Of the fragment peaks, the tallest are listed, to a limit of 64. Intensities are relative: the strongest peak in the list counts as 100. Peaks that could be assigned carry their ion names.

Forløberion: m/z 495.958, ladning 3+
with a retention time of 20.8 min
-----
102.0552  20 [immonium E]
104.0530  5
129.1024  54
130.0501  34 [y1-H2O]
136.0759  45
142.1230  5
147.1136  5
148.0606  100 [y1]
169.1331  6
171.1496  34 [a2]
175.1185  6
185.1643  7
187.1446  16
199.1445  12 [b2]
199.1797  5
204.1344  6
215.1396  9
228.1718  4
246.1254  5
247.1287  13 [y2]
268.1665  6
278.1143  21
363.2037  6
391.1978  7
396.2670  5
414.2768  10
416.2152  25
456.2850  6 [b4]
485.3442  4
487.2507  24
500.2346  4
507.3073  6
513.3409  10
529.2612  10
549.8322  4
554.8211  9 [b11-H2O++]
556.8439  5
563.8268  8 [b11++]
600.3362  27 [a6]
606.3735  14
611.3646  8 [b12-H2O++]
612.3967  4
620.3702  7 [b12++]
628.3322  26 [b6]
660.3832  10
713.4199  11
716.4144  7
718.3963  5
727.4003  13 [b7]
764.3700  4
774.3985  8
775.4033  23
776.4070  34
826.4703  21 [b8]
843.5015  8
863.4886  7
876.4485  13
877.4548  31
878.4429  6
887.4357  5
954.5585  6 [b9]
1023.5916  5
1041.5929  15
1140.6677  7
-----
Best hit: VVKEGDVVKATLVE
Confidence in the match: 99%
Monoisotopic mass: 1484.8450 Da; Explained intensity: 39%; From protein: Large ribosomal subunit protein eL31 (rpl31e, Q6M155); Protein positions: 70-83; Residues whose order the peaks leave open: K3-E4, G5-D6, A10-T11

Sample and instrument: Species in the dataset: Nitratidesulfovibrio vulgaris str. Hildenborough and Methanococcus maripaludis S2. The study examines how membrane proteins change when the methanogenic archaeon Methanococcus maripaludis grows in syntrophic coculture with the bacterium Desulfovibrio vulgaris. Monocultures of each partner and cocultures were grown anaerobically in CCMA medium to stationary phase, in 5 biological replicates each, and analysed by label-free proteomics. Experimental condition: treatment: monoculture; material: whole cells; medium: CCMA medium, anaerobic, 37 °C; time: stationary phase. Cleavage enzyme: trypsin. Run on Orbitrap Exploris 480, fragmented with HCD.